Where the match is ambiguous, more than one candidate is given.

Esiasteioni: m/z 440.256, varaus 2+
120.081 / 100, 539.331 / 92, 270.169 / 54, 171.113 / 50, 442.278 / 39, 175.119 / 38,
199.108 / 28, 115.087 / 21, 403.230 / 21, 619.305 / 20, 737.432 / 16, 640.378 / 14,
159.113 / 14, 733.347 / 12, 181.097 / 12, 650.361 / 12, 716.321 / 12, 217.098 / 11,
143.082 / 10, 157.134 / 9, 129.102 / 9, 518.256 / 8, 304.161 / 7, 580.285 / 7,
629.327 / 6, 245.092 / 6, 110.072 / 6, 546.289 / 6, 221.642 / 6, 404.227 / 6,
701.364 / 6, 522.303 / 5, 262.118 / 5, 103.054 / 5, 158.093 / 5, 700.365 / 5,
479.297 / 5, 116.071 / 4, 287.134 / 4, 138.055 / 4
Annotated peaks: 115.087 a2+; 143.082 b2+; 158.093 y1-NH3+; 171.113 internal VA; 175.119 y1+; 181.097 internal PT-H2O; 199.108 internal PT; 221.642 y4++; 270.169 y5++; 442.278 y4+; 522.303 y5-NH3+; 539.331 y5+; 640.378 y6+; 737.432 y7+
Proposed sequence: AAPTPPVAR
Assignment confidence: confident
PTMs: none
Bond coverage: 5 of 8
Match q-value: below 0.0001
Probable co-eluting peptide: FNTDVER (2+, m/z 440.71): 262.118 b2+; 304.161 y2+; 403.230 y3+; 518.256 y4+; 619.305 y5+; 733.347 y6+

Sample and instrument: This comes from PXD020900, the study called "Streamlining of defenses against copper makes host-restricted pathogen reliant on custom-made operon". The sample analysed here came from Bordetella bronchiseptica. For digestion, trypsin was used. Instrument: Q Exactive.